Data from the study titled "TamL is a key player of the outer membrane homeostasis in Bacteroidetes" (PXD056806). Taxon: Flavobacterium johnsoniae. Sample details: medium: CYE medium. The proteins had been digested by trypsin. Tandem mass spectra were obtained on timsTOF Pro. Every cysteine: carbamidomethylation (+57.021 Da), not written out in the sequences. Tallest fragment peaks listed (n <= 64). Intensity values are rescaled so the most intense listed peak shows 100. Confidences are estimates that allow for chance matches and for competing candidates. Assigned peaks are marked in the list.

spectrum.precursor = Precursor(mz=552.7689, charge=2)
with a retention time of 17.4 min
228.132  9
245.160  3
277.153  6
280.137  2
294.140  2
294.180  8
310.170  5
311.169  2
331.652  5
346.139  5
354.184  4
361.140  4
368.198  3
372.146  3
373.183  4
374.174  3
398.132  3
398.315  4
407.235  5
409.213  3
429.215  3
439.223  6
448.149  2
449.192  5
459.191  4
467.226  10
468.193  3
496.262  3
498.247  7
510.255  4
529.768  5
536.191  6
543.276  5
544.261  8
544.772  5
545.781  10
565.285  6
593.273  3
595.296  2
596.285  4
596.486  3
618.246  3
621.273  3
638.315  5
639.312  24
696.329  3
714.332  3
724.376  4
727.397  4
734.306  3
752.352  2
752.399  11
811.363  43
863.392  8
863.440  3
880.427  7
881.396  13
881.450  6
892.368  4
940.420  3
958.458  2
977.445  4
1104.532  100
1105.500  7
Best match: no peptide assigned